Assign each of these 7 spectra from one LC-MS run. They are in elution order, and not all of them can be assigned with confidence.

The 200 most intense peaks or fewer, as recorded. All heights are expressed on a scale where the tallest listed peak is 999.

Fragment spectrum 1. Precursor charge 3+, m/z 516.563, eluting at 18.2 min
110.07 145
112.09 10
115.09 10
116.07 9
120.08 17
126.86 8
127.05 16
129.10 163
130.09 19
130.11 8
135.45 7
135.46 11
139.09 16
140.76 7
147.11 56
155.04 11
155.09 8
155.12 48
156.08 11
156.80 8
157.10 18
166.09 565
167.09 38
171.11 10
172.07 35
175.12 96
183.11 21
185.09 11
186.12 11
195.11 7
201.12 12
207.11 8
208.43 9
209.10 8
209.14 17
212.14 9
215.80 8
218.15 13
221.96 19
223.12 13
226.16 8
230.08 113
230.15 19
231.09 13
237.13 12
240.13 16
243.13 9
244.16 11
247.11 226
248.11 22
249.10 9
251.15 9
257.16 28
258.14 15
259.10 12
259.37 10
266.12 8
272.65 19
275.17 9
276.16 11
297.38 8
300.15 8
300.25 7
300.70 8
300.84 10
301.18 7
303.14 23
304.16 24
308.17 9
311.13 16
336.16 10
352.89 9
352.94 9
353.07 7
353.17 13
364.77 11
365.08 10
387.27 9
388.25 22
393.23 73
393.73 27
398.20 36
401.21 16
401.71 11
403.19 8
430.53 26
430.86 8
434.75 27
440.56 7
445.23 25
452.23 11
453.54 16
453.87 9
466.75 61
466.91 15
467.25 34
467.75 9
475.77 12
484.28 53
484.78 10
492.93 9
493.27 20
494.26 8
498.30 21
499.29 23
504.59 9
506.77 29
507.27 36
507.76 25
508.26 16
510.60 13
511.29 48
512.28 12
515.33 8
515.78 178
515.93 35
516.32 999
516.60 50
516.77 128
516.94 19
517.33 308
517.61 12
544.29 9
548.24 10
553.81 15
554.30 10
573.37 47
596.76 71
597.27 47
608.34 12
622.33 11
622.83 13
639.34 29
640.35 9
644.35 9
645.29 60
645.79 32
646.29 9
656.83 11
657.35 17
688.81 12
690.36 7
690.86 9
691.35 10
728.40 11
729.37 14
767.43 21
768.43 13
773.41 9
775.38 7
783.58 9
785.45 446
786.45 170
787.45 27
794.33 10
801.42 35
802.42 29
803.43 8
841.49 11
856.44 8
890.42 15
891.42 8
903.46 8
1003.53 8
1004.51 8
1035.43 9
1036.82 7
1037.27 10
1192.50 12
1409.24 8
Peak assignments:
147.11 → y1
276.16 → y2
548.24 → y10 2+
1192.50 → y11
596.76 → y11 2+
645.29 → y12 2+
430.53 → y12 3+
688.81 → y13 2+
172.07 → b2
259.10 → b3
129.10 → y1-H2O
130.09 → y1-NH3
258.14 → y2-H2O
155.04 → b2-NH3
112.09 → imm(R-NH3)
130.11 → y1-H2O isotope
430.86 → y12 3+ isotope
597.27 → y11 2+ isotope
645.79 → y12 2+ isotope
646.29 → y12 2+ 2nd isotope
Possible identities:
#1 GNSPPSSGEACREEK (confidence 90%)
Mods: none
Theoretical neutral mass: 1546.6682 Da
Share of listed intensity explained: 10%
Bond coverage: 6 of 14

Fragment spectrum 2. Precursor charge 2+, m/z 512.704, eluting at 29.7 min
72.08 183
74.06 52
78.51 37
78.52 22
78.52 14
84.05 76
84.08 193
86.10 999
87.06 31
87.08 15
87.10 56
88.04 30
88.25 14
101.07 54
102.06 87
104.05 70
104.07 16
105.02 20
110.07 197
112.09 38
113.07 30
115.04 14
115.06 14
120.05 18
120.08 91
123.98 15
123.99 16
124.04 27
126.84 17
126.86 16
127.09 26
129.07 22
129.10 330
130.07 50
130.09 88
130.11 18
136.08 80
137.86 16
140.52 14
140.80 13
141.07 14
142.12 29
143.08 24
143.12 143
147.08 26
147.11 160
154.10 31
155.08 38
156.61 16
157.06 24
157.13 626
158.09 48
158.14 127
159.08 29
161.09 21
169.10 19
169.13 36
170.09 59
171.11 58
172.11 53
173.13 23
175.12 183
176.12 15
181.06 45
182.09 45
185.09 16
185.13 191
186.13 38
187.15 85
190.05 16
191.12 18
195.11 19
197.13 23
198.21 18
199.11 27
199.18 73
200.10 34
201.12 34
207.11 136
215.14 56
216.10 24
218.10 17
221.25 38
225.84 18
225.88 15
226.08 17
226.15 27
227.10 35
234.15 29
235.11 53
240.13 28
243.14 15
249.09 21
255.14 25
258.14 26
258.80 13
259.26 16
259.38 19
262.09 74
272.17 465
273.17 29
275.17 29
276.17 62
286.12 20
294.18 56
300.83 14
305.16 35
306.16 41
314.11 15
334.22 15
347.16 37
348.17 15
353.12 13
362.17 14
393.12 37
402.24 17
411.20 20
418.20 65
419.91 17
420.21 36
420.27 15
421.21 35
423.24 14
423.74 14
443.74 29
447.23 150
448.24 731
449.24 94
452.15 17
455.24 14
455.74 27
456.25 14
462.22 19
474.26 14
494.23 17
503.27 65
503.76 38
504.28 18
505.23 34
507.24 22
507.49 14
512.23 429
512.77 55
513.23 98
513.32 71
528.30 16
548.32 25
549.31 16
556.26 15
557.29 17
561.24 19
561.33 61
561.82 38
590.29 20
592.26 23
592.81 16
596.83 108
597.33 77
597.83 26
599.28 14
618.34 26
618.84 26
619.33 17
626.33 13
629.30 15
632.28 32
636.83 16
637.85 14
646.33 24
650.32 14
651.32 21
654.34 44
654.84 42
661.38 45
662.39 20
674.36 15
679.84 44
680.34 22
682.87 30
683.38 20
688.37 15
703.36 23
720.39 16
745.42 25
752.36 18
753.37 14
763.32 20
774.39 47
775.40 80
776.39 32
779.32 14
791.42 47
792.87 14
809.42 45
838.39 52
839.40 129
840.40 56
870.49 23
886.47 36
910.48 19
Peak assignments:
175.12 → y1
272.17 → y2
561.24 → y5
632.28 → y6
763.32 → y7
262.09 → b2
393.12 → b3
158.09 → y1-NH3
255.14 → y2-NH3
87.06 → a1
88.04 → imm(D)
104.05 → imm(M)
112.09 → imm(R-NH3)
176.12 → y1 isotope
273.17 → y2 isotope
Possible identities:
#1 NM[Oxidation]MAACDPR (confidence 70%)
#2 NMM[Oxidation]AACDPR (confidence 20%)
Localization is not certain.

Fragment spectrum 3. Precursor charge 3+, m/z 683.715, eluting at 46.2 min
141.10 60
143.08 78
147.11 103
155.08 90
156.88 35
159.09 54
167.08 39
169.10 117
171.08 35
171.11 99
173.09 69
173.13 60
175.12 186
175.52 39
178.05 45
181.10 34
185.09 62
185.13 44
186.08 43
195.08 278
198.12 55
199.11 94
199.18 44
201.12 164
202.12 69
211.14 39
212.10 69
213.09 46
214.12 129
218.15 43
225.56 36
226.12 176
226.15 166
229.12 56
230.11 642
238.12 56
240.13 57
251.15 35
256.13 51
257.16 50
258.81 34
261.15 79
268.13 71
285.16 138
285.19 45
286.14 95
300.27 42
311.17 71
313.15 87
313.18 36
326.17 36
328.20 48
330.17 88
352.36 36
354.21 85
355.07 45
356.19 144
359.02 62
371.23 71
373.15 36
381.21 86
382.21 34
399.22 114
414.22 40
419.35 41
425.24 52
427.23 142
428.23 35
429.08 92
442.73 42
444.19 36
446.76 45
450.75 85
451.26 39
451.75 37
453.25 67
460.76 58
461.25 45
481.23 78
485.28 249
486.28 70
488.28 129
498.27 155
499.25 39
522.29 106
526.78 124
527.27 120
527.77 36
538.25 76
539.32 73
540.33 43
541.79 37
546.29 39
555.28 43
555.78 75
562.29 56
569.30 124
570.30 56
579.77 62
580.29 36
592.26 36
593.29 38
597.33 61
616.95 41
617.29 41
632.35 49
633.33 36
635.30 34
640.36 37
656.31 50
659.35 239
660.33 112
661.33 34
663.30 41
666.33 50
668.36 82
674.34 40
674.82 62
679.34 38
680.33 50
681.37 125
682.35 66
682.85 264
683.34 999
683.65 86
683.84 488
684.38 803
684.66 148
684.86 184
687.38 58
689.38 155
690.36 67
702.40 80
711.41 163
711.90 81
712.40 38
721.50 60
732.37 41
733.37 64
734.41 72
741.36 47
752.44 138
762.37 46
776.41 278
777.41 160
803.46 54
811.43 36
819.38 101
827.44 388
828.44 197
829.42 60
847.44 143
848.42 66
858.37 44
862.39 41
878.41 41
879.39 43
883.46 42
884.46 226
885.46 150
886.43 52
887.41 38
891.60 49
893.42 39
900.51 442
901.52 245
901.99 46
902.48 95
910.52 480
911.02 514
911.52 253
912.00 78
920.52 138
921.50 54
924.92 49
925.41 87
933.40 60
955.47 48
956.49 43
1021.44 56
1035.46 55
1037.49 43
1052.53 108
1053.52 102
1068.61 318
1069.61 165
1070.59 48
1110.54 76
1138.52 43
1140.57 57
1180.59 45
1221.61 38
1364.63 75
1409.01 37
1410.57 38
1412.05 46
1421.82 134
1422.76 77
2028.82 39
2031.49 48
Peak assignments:
147.11 → y1
261.15 → y2
488.28 → y5
803.46 → y8
900.51 → y9
450.75 → y9 2+
1068.61 → y11
1421.82 → y14
711.41 → y14 2+
910.52 → y18 2+
230.11 → b2
702.40 → y14-H2O 2+
901.99 → y18-NH3 2+
212.10 → b2-H2O
213.09 → b2-NH3
202.12 → a2
285.16 → int(GLN)
399.22 → int(PTSL)
451.26 → y9 2+ isotope
901.52 → y9 isotope
911.02 → y18 2+ isotope
911.52 → y18 2+ 2nd isotope
1069.61 → y11 isotope
Possible identities:
#1 TQPTSLPKQPAPTTIGGLNK (confidence 90%)
Mods: none
Theoretical neutral mass: 2048.1266 Da
Share of listed intensity explained: 22%
Bond coverage: 8 of 19

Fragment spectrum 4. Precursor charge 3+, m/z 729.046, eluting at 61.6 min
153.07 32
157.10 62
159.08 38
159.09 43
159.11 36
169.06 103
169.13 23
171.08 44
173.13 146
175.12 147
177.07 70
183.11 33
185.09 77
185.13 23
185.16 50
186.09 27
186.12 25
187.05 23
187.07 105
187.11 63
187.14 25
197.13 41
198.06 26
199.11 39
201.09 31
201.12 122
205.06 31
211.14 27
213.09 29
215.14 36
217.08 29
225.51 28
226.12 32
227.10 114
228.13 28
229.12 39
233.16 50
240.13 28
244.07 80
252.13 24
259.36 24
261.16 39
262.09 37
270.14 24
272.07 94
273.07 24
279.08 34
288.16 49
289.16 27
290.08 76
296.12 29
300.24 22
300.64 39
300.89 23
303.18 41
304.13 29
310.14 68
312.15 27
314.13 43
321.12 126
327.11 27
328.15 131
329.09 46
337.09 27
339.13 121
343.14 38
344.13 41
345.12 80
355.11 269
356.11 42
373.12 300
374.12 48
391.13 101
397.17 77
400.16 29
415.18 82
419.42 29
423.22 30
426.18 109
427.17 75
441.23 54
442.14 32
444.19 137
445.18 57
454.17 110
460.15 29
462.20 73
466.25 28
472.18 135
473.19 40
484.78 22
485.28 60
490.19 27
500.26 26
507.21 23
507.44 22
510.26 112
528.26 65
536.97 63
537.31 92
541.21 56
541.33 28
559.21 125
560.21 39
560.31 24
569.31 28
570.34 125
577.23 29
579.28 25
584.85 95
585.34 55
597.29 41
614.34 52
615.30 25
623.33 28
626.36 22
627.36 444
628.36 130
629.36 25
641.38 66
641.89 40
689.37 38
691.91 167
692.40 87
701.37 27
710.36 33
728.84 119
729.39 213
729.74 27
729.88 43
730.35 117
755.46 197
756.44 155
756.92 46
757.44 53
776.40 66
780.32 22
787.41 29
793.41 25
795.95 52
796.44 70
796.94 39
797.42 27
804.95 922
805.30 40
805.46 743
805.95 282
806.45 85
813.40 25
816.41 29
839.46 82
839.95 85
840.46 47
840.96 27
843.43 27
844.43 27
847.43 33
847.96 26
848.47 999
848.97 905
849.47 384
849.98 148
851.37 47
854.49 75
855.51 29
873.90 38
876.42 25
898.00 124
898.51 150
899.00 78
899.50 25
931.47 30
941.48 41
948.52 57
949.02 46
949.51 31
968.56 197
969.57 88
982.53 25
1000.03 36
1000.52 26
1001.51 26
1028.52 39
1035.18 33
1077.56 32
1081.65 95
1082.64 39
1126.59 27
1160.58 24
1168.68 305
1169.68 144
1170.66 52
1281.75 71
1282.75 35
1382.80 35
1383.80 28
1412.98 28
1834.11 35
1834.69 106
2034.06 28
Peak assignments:
175.12 → y1
303.18 → y2
570.34 → y5
627.36 → y6
755.46 → y7
968.56 → y9
484.78 → y9 2+
1081.65 → y10
541.33 → y10 2+
1168.68 → y11
584.85 → y11 2+
1281.75 → y12
641.38 → y12 2+
1382.80 → y13
691.91 → y13 2+
756.44 → y14 2+
804.95 → y15 2+
848.47 → y16 2+
898.00 → y17 2+
948.52 → y18 2+
1000.03 → y19 2+
187.07 → b2
290.08 → b3
391.13 → b4
490.19 → b5
577.23 → b6
795.95 → y15-H2O 2+
796.44 → y15-NH3 2+
839.46 → y16-H2O 2+
169.06 → b2-H2O
272.07 → b3-H2O
373.12 → b4-H2O
472.18 → b5-H2O
559.21 → b6-H2O
876.42 → b18-H2O 2+
159.08 → a2
262.09 → a3
462.20 → a5
157.10 → int(SP-CO)
159.11 → int(VS-CO)
173.13 → int(TV-CO)
177.07 → int(CT-CO)
183.11 → int(TV-H2O)
185.09 → int(SP)
186.12 → int(KG)
187.05 → int(CT-H2O)
187.11 → int(VS)
187.14 → int(TI-CO)
197.13 → int(TI-H2O)
199.11 → int(PE-CO)
201.12 → int(TV)
205.06 → int(CT)
215.14 → int(TI)
227.10 → int(PE)
228.13 → int(LN)
270.14 → int(TVS-H2O)
288.16 → int(TVS)
304.13 → int(CTV)
310.14 → int(PET-H2O)
328.15 → int(PET)
415.18 → int(SPET)
441.23 → int(PETI)
528.26 → int(PETIS)
273.07 → b3-H2O isotope
374.12 → b4-H2O isotope
473.19 → b5-H2O isotope
560.21 → b6-H2O isotope
628.36 → y6 isotope
641.89 → y12 2+ isotope
796.94 → y15-NH3 2+ isotope
805.46 → y15 2+ isotope
805.95 → y15 2+ 2nd isotope
806.45 → y15 2+ 3rd isotope
839.95 → y16-H2O 2+ isotope
840.46 → y16-H2O 2+ 2nd isotope
840.96 → y16-H2O 2+ 3rd isotope
848.97 → y16 2+ isotope
849.47 → y16 2+ 2nd isotope
849.98 → y16 2+ 3rd isotope
898.51 → y17 2+ isotope
899.00 → y17 2+ 2nd isotope
899.50 → y17 2+ 3rd isotope
949.02 → y18 2+ isotope
1000.52 → y19 2+ isotope
1169.68 → y11 isotope
1282.75 → y12 isotope
1383.80 → y13 isotope
Possible identities:
#1 EGCTVSPETISLNVKGPGLQR (confidence 99%)
Mods: none
Theoretical neutral mass: 2184.1209 Da
Share of listed intensity explained: 67%
Bond coverage: 16 of 20

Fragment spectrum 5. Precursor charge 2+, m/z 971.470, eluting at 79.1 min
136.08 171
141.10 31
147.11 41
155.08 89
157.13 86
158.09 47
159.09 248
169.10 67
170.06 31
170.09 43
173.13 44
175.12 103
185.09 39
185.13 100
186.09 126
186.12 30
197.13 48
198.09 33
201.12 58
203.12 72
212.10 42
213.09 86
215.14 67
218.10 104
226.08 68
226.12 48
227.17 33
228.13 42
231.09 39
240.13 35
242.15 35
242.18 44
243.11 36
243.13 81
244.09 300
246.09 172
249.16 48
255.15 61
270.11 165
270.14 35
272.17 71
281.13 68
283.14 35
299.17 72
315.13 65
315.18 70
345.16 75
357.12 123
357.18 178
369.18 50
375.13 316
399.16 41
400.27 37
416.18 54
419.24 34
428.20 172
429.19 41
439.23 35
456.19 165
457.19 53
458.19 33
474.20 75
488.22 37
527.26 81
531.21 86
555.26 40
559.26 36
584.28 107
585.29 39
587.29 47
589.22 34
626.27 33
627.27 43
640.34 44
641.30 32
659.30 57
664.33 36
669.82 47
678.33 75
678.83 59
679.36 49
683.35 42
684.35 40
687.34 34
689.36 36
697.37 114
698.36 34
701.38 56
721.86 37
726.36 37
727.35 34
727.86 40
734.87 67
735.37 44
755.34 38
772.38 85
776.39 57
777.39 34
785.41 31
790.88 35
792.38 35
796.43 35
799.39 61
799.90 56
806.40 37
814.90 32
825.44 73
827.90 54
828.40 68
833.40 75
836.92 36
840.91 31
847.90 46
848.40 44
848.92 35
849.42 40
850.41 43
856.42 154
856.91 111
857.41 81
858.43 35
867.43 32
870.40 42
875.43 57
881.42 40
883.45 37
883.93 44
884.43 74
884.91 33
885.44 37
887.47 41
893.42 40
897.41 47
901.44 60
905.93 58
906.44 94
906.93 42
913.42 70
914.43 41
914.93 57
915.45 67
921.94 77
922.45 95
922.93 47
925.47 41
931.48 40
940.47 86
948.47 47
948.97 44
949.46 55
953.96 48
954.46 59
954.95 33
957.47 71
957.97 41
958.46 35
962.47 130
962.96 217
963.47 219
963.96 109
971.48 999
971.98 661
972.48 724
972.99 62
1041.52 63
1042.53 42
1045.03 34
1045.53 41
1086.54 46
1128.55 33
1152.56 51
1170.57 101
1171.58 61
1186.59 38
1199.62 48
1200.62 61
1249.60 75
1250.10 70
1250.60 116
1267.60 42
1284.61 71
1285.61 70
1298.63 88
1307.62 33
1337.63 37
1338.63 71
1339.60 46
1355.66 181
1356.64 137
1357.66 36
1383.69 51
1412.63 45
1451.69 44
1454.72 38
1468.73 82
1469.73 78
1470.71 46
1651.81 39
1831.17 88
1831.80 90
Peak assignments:
147.11 → y1
828.40 → y8
1355.66 → y13
678.33 → y13 2+
1454.72 → y14
727.86 → y14 2+
921.94 → y18 2+
197.13 → b2
488.22 → b5
587.29 → b6
684.35 → b7
1337.63 → y13-H2O
1338.63 → y13-NH3
669.82 → y13-NH3 2+
913.42 → y18-NH3 2+
962.47 → precursor-H2O 2+
962.96 → precursor-NH3 2+
136.08 → imm(Y)
678.83 → y13 2+ isotope
922.45 → y18 2+ isotope
963.47 → precursor-NH3 2+ isotope
963.96 → precursor-NH3 2+ 2nd isotope
Possible identities:
#1 VPCSTVPVTTEVSYAGCTK (confidence 60%)

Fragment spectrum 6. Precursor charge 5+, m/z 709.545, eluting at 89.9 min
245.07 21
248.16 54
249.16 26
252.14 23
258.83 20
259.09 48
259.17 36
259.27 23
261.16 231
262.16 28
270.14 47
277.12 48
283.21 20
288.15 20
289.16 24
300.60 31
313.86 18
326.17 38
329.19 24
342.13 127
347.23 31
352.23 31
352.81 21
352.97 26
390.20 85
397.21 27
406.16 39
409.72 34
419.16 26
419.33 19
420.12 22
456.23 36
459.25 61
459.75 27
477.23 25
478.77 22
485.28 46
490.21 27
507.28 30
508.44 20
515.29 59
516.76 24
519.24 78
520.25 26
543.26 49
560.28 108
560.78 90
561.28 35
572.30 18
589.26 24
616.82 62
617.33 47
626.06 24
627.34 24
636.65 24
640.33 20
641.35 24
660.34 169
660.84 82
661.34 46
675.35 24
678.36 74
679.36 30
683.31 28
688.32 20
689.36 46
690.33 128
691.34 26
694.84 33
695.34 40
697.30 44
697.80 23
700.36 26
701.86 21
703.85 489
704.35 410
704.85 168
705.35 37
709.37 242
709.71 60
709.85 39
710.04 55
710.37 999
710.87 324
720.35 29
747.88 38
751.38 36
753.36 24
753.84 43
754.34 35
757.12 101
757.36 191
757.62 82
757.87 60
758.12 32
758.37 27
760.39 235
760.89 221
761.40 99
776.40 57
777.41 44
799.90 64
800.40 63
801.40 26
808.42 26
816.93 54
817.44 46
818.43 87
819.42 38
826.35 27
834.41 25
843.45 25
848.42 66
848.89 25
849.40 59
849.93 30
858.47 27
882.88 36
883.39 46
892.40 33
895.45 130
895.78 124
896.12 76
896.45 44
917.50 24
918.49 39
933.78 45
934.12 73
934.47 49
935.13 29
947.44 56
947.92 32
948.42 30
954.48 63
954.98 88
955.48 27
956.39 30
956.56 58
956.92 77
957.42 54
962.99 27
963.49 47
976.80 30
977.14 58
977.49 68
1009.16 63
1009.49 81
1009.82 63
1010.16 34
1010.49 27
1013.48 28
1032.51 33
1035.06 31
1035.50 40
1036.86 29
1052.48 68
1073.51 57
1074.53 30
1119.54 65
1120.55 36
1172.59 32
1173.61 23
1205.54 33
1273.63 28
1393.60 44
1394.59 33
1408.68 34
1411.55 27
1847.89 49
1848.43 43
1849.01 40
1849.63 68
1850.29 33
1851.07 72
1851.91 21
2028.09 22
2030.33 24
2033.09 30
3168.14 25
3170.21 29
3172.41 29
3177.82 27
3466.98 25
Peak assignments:
456.23 → y4
543.26 → y5
690.33 → y6
818.43 → y7
409.72 → y7 2+
917.50 → y8
459.25 → y8 2+
1032.51 → y9
516.76 → y9 2+
1119.54 → y10
560.28 → y10 2+
616.82 → y11 2+
660.34 → y12 2+
703.85 → y13 2+
760.39 → y14 2+
816.93 → y15 2+
895.45 → y24 3+
933.78 → y25 3+
976.80 → y26 3+
1009.16 → y27 3+
261.16 → b2
390.20 → b3
519.24 → b4
694.84 → y13-H2O 2+
695.34 → y13-NH3 2+
751.38 → y14-H2O 2+
808.42 → y15-NH3 2+
882.88 → b15-H2O 2+
883.39 → b15-NH3 2+
947.92 → b16-NH3 2+
259.09 → int(EE)
270.14 → int(ISS-H2O)
277.12 → int(FE)
288.15 → int(ISS)
342.13 → int(PED)
406.16 → int(FEE)
262.16 → b2 isotope
459.75 → y8 2+ isotope
520.25 → b4 isotope
560.78 → y10 2+ isotope
561.28 → y10 2+ 2nd isotope
617.33 → y11 2+ isotope
660.84 → y12 2+ isotope
661.34 → y12 2+ 2nd isotope
704.35 → y13 2+ isotope
704.85 → y13 2+ 2nd isotope
705.35 → y13 2+ 3rd isotope
760.89 → y14 2+ isotope
761.40 → y14 2+ 2nd isotope
817.44 → y15 2+ isotope
895.78 → y24 3+ isotope
896.12 → y24 3+ 2nd isotope
896.45 → y24 3+ 3rd isotope
934.12 → y25 3+ isotope
948.42 → b16-NH3 2+ isotope
977.14 → y26 3+ isotope
1009.49 → y27 3+ isotope
1009.82 → y27 3+ 2nd isotope
1010.16 → y27 3+ 3rd isotope
1120.55 → y10 isotope
Possible identities:
#1 LFEEPEDPSNRSFFSEIISSISDVKFSHSGR (confidence 99%)
Mods: none
Theoretical neutral mass: 3542.6954 Da
Share of listed intensity explained: 44%
Bond coverage: 18 of 30

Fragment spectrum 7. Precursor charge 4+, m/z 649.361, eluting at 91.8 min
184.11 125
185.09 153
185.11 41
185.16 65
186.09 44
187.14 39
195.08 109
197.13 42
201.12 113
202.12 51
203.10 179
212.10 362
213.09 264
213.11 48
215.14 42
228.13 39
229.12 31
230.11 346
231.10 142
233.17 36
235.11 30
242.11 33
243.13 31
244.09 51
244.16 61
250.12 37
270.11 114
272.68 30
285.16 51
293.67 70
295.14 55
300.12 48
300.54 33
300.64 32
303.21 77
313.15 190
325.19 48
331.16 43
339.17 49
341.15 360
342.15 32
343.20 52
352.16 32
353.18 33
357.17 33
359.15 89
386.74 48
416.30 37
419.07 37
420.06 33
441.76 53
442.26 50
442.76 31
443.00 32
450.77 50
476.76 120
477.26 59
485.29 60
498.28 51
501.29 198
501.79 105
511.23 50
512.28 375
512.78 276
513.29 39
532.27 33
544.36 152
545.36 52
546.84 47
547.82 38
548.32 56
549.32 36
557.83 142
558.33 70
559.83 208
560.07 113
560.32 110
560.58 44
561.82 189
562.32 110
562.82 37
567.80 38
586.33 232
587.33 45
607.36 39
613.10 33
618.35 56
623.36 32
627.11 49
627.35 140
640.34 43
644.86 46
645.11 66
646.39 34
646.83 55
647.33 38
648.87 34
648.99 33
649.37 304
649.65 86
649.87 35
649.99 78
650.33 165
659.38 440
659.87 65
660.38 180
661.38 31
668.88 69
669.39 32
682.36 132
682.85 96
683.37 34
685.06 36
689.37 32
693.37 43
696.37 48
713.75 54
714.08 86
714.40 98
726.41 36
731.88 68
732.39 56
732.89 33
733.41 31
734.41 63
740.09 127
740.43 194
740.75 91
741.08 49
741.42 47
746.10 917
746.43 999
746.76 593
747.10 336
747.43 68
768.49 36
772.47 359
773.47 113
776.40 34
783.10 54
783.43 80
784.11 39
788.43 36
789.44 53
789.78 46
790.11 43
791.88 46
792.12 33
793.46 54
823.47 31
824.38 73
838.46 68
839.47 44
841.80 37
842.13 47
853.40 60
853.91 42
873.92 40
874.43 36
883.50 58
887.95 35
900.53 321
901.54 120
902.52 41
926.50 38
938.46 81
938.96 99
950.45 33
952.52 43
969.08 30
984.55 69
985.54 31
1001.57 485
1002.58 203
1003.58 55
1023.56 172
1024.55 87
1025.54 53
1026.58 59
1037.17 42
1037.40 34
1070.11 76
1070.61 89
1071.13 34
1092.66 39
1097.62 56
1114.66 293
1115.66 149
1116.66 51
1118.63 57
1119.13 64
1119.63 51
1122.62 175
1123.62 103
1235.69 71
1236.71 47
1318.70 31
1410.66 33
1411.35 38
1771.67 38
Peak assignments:
303.21 → y2
416.30 → y3
544.36 → y4
272.68 → y4 2+
659.38 → y5
772.47 → y6
386.74 → y6 2+
900.53 → y7
450.77 → y7 2+
1001.57 → y8
501.29 → y8 2+
1114.66 → y9
557.83 → y9 2+
607.36 → y10 2+
969.08 → y17 2+
646.39 → y17 3+
1070.11 → y19 2+
713.75 → y19 3+
1118.63 → y20 2+
746.10 → y20 3+
841.80 → y23 3+
230.11 → b3
359.15 → b4
883.50 → y7-NH3
441.76 → y7-H2O 2+
442.26 → y7-NH3 2+
984.55 → y8-NH3
1097.62 → y9-NH3
740.43 → y13-H2O 2+
212.10 → b3-H2O
341.15 → b4-H2O
824.38 → b9-H2O
646.83 → b13-H2O 2+
682.36 → b14-H2O 2+
731.88 → b15-H2O 2+
788.43 → b16-H2O 2+
202.12 → a3
331.16 → a4
644.86 → precursor-H2O 4+
645.11 → precursor-NH3 4+
185.09 → int(PS)
186.09 → int(NA)
187.14 → int(LT-CO)
197.13 → int(LT-H2O)
201.12 → int(ID-CO)
203.10 → int(TE-CO)
213.09 → int(TE-H2O)
215.14 → int(LT)
229.12 → int(ID)
231.10 → int(TE)
244.09 → int(DQ)
285.16 → int(VNA)
300.12 → int(PSD)
325.19 → int(LTQ-H2O)
343.20 → int(LTQ)
640.34 → int(PSDAIR)
213.11 → b3-H2O isotope
442.76 → y7-NH3 2+ isotope
558.33 → y9 2+ isotope
647.33 → b13-H2O 2+ isotope
660.38 → y5 isotope
661.38 → y5 2nd isotope
714.08 → y19 3+ isotope
732.39 → b15-H2O 2+ isotope
732.89 → b15-H2O 2+ 2nd isotope
746.43 → y20 3+ isotope
746.76 → y20 3+ 2nd isotope
747.10 → y20 3+ 3rd isotope
773.47 → y6 isotope
842.13 → y23 3+ isotope
1002.58 → y8 isotope
1003.58 → y8 2nd isotope
1070.61 → y19 2+ isotope
1115.66 → y9 isotope
1116.66 → y9 2nd isotope
1119.13 → y20 2+ isotope
1119.63 → y20 2+ 2nd isotope
Possible identities:
#1 AGTEPSDAIRVVNAVLTQIDQIKR (confidence 90%)
Mods: none
Theoretical neutral mass: 2593.4188 Da
Share of listed intensity explained: 56%
Bond coverage: 14 of 23

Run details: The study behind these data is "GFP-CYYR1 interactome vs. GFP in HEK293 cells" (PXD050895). The sample was sourced from Homo sapiens. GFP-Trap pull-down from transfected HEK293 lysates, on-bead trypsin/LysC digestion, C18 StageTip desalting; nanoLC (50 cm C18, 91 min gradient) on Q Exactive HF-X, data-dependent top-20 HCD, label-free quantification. Sample details: strain: HEK293; material: cell lysate; extract: GFP-Trap affinity pull-down. The proteins were cleaved with trypsin. The peptide ions were fragmented by HCD; the mass spectrometer was Q Exactive HF-X.